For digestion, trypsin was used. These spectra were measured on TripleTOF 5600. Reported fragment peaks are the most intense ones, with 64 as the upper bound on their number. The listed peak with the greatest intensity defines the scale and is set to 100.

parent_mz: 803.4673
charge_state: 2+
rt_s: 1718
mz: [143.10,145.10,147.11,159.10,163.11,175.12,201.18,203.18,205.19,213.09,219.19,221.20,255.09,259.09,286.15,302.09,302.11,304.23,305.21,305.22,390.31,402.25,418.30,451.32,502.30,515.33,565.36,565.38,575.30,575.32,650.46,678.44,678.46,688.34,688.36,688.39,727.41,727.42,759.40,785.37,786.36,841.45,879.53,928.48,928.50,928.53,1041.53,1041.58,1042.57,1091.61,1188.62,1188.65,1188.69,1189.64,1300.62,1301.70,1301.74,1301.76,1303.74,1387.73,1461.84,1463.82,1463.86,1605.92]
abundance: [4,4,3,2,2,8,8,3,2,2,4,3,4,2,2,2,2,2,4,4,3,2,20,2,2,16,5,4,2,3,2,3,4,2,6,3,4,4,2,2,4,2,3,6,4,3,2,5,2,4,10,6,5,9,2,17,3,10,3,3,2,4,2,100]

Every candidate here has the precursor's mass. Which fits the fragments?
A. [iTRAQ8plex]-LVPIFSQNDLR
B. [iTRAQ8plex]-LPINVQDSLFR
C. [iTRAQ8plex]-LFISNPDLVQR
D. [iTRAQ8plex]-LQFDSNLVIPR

C; [iTRAQ8plex]-LFISNPDLVQR. Matched fragment ions of the b and y series: 3 for A, 3 for B, 14 for C and 3 for D.

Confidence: 99%
Fragment matches: 175.12 y1 | 286.15 y2-NH3 | 390.31 a1 | 402.25 y3 | 418.30 b1 | 515.33 y4 | 565.36 b2 | 650.46 a3 | 678.44 b3 | 727.41 y6 | 841.45 y7 | 879.53 b5 | 928.48 y8 | 1041.58 y9 | 1091.61 b7 | 1188.65 y10 | 1303.74 b9 | 1605.92 parent